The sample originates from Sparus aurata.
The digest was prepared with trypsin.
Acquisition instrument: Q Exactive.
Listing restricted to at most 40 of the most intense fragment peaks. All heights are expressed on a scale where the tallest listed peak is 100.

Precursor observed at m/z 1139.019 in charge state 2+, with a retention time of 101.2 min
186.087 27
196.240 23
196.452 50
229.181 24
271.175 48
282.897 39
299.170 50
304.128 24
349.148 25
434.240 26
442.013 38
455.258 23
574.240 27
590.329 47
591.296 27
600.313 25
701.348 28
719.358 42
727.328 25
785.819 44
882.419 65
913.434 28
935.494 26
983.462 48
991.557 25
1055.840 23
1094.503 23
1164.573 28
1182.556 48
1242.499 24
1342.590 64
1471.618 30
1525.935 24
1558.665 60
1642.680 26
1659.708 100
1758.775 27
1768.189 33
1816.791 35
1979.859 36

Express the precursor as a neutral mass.
The value is 2276.023 Da, the product of (m/z − 1.00728) and 2.

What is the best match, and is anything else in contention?
* GAGLYGVTSEC(+57.02)AQTYQDDLTK: 99%

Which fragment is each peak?
591.296  y5+
719.358  y6+ +Q
882.419  y7+ +Y
983.462  y8+ +T
1182.556  y10+ +AQ
1342.590  y11+ +C(+57.02)
1471.618  y12+ +E
1659.708  y14+ +TS
1758.775  y15+ +V
186.087  b3+ +GAG
299.170  b4+ +L
1558.665  b15+
1094.503  y9-NH3+
1642.680  y14-NH3+
600.313  b7-H2O+
271.175  a4+

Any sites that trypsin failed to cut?
No site was missed.

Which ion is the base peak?
Identity of m/z 1659.708: y14+ - the last 14 residues (TSECAQTYQDDLTK), charge 1+.